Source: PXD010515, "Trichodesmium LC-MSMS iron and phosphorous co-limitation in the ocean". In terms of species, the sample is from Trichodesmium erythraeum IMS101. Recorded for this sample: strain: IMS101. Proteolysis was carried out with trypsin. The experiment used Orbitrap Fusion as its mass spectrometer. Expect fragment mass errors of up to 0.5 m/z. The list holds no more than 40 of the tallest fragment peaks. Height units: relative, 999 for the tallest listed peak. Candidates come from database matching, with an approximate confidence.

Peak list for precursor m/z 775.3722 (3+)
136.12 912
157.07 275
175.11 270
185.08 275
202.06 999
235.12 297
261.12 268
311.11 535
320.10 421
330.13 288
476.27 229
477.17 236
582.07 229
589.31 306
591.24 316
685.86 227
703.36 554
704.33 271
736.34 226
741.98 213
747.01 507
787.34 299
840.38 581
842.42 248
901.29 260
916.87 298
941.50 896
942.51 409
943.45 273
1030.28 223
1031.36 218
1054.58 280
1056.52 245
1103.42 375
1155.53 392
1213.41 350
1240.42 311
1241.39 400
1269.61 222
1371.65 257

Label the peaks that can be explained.
136.12 [immonium Y]; 157.07 [y1-H2O+]; 175.11 [y1+]; 185.08 [b2-NH3+]; 202.06 [b2+]; 476.27 [y4+]; 477.17 [b4-NH3+]; 589.31 [y5+]; 685.86 [y12++]; 703.36 [y6+]; 704.33 [y6+ iso1]; 736.34 [y13++]; 787.34 [y14++]; 840.38 [y7+]; 842.42 [y15-H2O++]; 941.50 [y8+]; 942.51 [y8+ iso1]; 1054.58 [y9+]; 1155.53 [y10+]; 1269.61 [y11+]

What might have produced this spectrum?
SNYEEETTTNTLTHNITTVR (confidence 99%)

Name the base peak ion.
The peak at m/z 202.06 is assigned to b2+, which represents the first 2 residues (SN), charge 1+.

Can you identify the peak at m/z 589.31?
The signal at m/z 589.31 is annotated y5+: the last 5 residues (ITTVR), charge 1+.

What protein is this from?
Uncharacterized protein (Tery_2394, Q112G2), residues 39 to 58.